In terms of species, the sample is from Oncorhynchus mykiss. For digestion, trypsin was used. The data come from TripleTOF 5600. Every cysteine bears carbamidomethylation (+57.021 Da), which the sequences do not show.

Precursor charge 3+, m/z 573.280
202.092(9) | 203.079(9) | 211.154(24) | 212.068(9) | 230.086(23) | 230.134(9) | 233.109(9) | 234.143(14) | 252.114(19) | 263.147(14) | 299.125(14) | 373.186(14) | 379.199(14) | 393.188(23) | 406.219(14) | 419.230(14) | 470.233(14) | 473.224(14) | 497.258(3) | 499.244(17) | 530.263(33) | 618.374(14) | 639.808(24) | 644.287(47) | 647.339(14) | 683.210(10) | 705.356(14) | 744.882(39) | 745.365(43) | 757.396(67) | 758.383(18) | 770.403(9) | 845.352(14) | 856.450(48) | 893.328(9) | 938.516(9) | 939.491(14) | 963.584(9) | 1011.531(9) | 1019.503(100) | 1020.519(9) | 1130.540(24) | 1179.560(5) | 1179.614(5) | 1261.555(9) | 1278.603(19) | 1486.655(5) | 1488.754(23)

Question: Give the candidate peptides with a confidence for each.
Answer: DNPLMQYVLNHSMR (very strong)

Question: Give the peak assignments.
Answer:
ion	m/z
b2-H2O	212.068
y6^2+	379.199
y3	393.188
y10^2+	639.808
y5	644.287
y12^2+	744.882
b7-NH3	845.352
y7	856.450
y8	1019.503
y9-NH3	1130.540
y10	1278.603
y12	1488.754

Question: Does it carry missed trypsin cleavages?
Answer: Zero missed sites.

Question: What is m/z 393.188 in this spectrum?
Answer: m/z 393.188 is due to y3, that is, the last 3 residues (SMR), charge 1+.

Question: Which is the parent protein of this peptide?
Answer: Catechol-O-methyltransferase domain containing 1 (comtd1, A0A8C7PRS9), residues 51 to 64 (shared; other genes: 2).